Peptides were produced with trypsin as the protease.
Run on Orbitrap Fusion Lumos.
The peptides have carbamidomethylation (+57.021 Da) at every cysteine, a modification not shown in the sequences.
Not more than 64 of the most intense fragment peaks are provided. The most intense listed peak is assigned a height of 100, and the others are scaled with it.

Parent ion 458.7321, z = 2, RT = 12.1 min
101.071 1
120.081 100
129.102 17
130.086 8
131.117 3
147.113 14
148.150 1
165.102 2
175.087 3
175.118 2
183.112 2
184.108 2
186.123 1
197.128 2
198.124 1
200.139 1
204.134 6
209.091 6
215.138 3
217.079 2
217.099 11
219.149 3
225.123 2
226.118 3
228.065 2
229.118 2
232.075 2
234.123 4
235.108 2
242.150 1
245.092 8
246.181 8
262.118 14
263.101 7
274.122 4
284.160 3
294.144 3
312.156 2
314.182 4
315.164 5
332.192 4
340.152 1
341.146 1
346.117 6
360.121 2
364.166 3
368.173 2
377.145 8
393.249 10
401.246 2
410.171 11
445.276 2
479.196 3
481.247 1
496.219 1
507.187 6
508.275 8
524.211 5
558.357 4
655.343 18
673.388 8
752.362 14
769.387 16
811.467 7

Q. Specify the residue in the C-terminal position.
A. Lysine [K].

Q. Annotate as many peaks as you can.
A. [(147.113, "y1"), (246.181, "y2"), (393.249, "y3"), (508.275, "y4"), (655.343, "y5"), (769.387, "y6"), (262.118, "b2"), (524.211, "b4"), (129.102, "y1-H2O"), (130.086, "y1-NH3"), (752.362, "y6-NH3"), (245.092, "b2-NH3"), (507.187, "b4-NH3"), (234.123, "a2"), (496.219, "a4"), (235.108, "int(FD-CO)"), (263.101, "int(FD)"), (377.145, "int(NFD)"), (410.171, "int(FDF)"), (120.081, "immonium F")]

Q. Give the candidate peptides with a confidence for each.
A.
- FNFDFVK - 99%